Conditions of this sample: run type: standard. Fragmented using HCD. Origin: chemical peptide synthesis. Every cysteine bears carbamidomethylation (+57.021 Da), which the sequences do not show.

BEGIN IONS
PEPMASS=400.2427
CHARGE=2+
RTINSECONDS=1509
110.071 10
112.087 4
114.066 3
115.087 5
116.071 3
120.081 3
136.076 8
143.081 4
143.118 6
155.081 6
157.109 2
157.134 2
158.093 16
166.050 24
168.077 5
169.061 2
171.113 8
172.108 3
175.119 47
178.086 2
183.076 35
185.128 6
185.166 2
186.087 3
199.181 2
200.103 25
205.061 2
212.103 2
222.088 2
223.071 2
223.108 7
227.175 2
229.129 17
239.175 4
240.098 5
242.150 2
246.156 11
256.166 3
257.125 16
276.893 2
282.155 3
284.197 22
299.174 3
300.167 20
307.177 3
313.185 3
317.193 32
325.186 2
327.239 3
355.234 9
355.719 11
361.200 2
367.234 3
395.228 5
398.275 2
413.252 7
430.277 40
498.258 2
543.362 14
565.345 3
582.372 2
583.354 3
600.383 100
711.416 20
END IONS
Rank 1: AQGLLAAR
How sure: high, 99%
Matched intensity: 78% | Observed mass: 798.471 Da | Order taken from the database: A1-Q2
Fragment assignments:
R-17 immonium 112.087
internal AA-28 115.087
internal AA 143.081
internal GL-28 143.118
y1-18 157.109
internal LA-28 157.134
y1-17 158.093
internal GL 171.113
a2 172.108
y1 175.119
b2-17 183.076
internal LA 185.128
internal QG 186.087
internal LL-28 199.181
b2 200.103
internal LL 227.175
a3 229.129
b3-17 240.098
y2 246.156
internal LAA 256.166
b3 257.125
internal GLL 284.197
internal QGL 299.174
y3-17 300.167
y3 317.193
internal GLLA 355.234
y4-17 413.252
y4 430.277
y5 543.362
y6-17 583.354
y6 600.383
y7-17 711.416